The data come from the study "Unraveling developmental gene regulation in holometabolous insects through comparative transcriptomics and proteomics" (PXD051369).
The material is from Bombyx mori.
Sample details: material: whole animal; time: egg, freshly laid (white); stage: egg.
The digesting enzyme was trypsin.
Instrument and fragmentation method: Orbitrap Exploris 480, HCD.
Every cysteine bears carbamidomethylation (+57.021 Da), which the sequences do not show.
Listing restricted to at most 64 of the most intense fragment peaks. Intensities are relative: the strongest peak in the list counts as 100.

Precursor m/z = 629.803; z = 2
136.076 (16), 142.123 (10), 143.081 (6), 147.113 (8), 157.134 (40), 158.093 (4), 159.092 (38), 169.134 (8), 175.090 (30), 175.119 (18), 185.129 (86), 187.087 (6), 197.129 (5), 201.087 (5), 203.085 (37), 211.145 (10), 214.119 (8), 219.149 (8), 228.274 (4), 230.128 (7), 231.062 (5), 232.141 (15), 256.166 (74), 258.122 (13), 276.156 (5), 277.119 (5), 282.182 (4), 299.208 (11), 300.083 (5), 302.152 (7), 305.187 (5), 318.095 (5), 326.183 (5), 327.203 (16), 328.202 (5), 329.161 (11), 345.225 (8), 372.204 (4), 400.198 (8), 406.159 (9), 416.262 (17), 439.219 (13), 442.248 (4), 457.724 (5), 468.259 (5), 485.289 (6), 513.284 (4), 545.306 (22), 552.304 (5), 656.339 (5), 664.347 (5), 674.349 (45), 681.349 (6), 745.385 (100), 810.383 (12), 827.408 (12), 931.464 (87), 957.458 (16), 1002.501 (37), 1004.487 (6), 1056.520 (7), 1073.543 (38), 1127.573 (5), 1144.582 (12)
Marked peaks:
imm(Y): 136.076
y1: 147.113
a2: 175.090
b2: 203.085
y2: 276.156
b3: 302.152
y3: 439.219
y4: 552.304
y5: 681.349
y6: 810.383
y7: 957.458
y8: 1056.520
y9: 1127.573
Top candidate: MAVFEEIYEK (secure, 99%)
PTMs: none
Bonds covered: 9 of 9
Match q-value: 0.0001
Neutral mass: 1257.591 Da
Probably co-isolated: LAAAWAEEALGR/2 at m/z 629.33, with y1 175.119, b2 185.129, y2 232.141, b3 256.166, b4 327.203, y3 345.225, y4 416.262, b5 513.284, y5 545.306, y6 674.349, y7 745.385, y8 931.464, y9 1002.501, y10 1073.543, y11 1144.582